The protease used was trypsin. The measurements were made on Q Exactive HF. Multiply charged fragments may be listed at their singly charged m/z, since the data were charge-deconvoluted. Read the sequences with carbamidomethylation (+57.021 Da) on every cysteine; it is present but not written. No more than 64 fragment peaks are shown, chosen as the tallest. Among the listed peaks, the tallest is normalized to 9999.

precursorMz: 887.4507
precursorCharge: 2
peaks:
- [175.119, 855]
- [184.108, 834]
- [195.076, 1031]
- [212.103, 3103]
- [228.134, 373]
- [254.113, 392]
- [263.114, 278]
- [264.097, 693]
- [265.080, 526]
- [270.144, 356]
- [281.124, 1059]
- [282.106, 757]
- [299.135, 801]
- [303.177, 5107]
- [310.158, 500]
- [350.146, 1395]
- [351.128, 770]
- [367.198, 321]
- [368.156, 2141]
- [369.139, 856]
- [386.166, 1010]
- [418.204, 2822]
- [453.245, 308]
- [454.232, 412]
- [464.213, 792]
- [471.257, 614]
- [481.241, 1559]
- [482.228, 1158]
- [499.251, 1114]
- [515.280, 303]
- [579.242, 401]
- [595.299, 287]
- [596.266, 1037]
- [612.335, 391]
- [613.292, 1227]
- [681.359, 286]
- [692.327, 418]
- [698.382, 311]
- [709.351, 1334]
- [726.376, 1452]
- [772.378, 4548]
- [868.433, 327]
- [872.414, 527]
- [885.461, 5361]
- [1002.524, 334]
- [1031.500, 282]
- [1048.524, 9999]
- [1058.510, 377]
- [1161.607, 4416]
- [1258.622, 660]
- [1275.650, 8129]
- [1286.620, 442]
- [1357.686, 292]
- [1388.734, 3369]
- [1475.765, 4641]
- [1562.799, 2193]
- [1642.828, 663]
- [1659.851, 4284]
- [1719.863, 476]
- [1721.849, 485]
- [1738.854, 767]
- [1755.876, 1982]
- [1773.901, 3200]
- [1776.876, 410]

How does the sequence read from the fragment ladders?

The precursor m/z of 887.4507 at charge 2+ translates to a neutral mass of 1772.887 Da.

y ladder from the C-terminus, baseline water + proton = 19.018:
y1 175.119: +156.101 = R
y2 303.177: +128.058 = Q
y3 418.204: +115.027 = D
y4 772.378: +354.174 = K(+226.08)
y5 885.461: +113.083 = L/I
y6 1048.524: +163.063 = Y
y7 1161.607: +113.083 = L/I
y8 1275.650: +114.043 = N
y9 1388.734: +113.084 = L/I
y10 1475.765: +87.031 = S
y11 1562.799: +87.034 = S
y12 1659.851: +97.052 = P
Delta (MH+ - last y): 114.04 = N

Reading from the N-terminal end, the b series starts at a proton (1.007):
b2 212.103: +211.096 = a gap (could be N + P, in either order)
b3 299.135: +87.032 = S
b4 386.166: +87.031 = S
b5 499.251: +113.085 = L/I
b6 613.292: +114.041 = N
b7 726.376: +113.084 = L/I
b9 1002.524: +276.148 = a gap (could be L/I + Y, in either order)

NPSSLNLYLK(+226.08)DQR is the matched peptide, and its calculated mass is 1772.888 Da. The mass differences alone cannot distinguish L from I.

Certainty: 90%
Matched peaks: y1 = 175.12; a2 = 184.11; b2-NH3 = 195.08; b2 = 212.10; internal-LN = 228.13; b3-H2O = 281.12; b3-NH3 = 282.11; b3 = 299.14; y2 = 303.18; b4-H2O = 368.16; b4-NH3 = 369.14; b4 = 386.17; y3 = 418.20; a5 = 471.26; b5-H2O = 481.24; b5-NH3 = 482.23; b5 = 499.25; b6-NH3 = 596.27; internal-PSSLNL = 612.34; b6 = 613.29; a7 = 698.38; b7-NH3 = 709.35; b7 = 726.38; y4 = 772.38; y5-NH3 = 868.43; b8-NH3 = 872.41; y5 = 885.46; b9 = 1002.52; y6-NH3 = 1031.50; y6 = 1048.52; y7 = 1161.61; y8-NH3 = 1258.62; y8 = 1275.65; y9 = 1388.73; y10 = 1475.77; y11 = 1562.80; y12-NH3 = 1642.83; y12 = 1659.85; prec = 1773.90